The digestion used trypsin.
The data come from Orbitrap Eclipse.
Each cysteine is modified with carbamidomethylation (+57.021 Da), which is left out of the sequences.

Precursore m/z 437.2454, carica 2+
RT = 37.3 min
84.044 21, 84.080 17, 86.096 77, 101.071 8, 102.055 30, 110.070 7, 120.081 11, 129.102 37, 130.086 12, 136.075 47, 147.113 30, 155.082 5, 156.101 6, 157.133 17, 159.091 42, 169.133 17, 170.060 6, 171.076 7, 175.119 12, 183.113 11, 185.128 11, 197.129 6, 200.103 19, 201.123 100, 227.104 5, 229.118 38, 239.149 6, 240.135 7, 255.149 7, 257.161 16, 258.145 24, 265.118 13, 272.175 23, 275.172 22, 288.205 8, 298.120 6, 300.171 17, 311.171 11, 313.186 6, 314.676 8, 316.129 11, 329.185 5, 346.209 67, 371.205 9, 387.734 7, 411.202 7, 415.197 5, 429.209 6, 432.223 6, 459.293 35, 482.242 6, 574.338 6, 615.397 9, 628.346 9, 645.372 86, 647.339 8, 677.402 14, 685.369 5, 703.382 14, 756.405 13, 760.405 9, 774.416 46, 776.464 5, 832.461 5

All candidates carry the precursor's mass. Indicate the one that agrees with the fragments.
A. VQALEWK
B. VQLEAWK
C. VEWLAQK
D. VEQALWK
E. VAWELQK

Which one? C, VEWLAQK. The b and y ions that match come to 2 for A, 2 for B, 8 for C, 4 for D and 4 for E.

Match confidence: secure
Peak annotations: 84.044 immonium E-H2O, 84.080 immonium K-NH3, 86.096 immonium L/I, 101.071 immonium Q, 102.055 immonium E, 129.102 y1-H2O, 130.086 y1-NH3, 147.113 y1, 157.133 LA-CO internal, 159.091 immonium W, 185.128 LA internal, 200.103 AQ internal, 201.123 a2, 229.118 b2, 257.161 y2-H2O, 258.145 y2-NH3, 272.175 WL-CO internal, 275.172 y2, 298.120 EW-H2O internal, 300.171 WL internal, 313.186 LAQ internal, 314.676 y5-NH3++, 316.129 EW internal, 329.185 y3-NH3, 346.209 y3, 371.205 WLA internal, 415.197 b3, 459.293 y4, 628.346 y5-NH3, 645.372 y5, 756.405 y6-H2O, 774.416 y6